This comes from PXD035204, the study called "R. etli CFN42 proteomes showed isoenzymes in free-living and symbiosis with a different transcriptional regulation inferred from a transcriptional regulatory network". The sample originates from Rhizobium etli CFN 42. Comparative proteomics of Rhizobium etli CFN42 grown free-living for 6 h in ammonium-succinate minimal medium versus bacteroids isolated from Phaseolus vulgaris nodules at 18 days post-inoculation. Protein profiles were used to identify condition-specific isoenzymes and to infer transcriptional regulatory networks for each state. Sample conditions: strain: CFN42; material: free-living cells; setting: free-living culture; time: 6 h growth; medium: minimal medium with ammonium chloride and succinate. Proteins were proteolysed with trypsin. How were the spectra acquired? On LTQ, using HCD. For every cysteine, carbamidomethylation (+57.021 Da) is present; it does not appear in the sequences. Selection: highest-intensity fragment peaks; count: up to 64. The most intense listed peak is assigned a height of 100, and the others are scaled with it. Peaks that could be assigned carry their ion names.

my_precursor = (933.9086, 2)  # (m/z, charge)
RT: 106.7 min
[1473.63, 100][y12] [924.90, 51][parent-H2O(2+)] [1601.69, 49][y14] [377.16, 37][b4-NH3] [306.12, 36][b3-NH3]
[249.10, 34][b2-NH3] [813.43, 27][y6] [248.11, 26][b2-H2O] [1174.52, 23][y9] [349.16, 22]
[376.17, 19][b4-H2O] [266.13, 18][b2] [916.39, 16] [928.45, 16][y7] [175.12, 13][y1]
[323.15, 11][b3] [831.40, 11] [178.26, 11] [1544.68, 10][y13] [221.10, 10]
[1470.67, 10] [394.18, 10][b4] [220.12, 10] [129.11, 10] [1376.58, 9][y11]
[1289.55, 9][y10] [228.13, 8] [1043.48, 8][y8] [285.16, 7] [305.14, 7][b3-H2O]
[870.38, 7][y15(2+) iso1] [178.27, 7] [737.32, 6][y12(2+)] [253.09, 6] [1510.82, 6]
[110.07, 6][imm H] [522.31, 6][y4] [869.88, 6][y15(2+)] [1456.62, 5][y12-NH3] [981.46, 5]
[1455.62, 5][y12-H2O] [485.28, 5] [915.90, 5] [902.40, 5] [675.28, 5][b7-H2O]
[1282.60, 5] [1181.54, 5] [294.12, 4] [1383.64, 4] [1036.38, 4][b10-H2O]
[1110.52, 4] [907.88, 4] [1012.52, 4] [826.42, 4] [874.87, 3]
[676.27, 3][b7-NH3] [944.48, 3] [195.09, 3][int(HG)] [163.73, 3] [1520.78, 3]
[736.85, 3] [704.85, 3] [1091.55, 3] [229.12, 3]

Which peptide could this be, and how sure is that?
QHGAPSDMDDYQSFLR [firm, 99%]